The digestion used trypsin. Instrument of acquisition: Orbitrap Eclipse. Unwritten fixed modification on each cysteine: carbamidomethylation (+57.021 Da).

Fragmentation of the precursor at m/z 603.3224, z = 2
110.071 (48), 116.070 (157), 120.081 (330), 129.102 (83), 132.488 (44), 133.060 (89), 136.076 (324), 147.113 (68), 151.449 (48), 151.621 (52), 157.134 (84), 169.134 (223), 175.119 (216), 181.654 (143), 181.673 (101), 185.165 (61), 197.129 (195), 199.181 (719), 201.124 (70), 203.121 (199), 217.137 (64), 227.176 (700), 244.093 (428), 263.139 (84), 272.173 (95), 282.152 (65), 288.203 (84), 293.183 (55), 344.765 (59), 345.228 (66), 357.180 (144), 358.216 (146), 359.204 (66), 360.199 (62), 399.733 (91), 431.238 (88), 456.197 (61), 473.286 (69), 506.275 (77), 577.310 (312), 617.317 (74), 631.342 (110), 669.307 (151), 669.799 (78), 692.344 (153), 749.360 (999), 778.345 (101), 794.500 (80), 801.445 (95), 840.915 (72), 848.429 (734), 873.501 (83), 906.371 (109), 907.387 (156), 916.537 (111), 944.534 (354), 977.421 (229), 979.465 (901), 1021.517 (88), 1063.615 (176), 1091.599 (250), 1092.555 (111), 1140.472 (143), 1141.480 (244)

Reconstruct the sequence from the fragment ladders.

A neutral mass of 1204.630 Da follows from the precursor at m/z 603.3224 with charge 2+.

We read the y series from the C-terminus, starting from water plus a proton (19.018):
y1 175.119: +156.101 = R
y2 272.173: +97.054 = P
y3 359.204: +87.031 = S
y4 506.275: +147.071 = F
y5 577.310: +71.035 = A
y6 692.344: +115.034 = D
y7 749.360: +57.016 = G
y8 848.429: +99.069 = V
y9 979.465: +131.036 = M
y10 1092.555: +113.090 = L/I
From the end of the y ladder to the whole peptide (MH+): 113.08 = L/I

With a proton (1.007) as the starting point, the b ladder from the N-terminus reads:
b2 227.176: +226.169 = possibly L/I + L/I
b3 358.216: +131.040 = M

Matched peptide: LLMVGDAFSPR. Calculated mass: 1204.627 Da. Note that the steps do not separate L from I.

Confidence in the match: very strong
Interpreted peaks: y7 (749.36), y9 (979.47), y8 (848.43), a2 (199.18), b2 (227.18), int(GDA) (244.09), imm F (120.08), y5 (577.31), y1 (175.12), y6 (692.34), b3 (358.22), y10 (1092.56), y2 (272.17), y4 (506.28), y3 (359.20)